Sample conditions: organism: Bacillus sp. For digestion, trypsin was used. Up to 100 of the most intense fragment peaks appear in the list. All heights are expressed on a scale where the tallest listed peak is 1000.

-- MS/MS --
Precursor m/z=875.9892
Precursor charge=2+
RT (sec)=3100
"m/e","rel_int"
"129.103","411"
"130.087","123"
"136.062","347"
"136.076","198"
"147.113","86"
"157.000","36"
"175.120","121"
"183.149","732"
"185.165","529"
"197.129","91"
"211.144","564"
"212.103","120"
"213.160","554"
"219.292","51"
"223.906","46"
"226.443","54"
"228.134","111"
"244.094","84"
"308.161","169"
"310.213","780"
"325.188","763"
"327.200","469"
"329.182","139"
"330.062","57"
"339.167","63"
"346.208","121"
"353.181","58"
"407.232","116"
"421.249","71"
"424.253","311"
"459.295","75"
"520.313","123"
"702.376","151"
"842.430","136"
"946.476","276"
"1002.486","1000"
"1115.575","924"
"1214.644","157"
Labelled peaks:
- y1, 147.113
- y3, 346.208
- y4, 459.295
- y6, 702.376
- y9, 1002.486
- y10, 1115.575
- y11, 1214.644
- b2, 213.160
- b3, 327.200
- b4, 424.253
- y1-H2O, 129.103
- y1-NH3, 130.087
- y3-NH3, 329.182
- b4-NH3, 407.232
- b5-NH3, 520.313
- a2, 185.165
- PI-CO internal, 183.149
- PI internal, 211.144
- NP internal, 212.103
- LN internal, 228.134
- NE internal, 244.094
- PIV internal, 310.213
- LNP internal, 325.188
Suggested sequence: VLNPIVIGNENEIQAK - 99%
Mass error: +0.8 ppm
Intensity explained: 83%
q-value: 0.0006
Stretches of unproven order: V1-L2, G8-E10, N11-E12, Q14-A15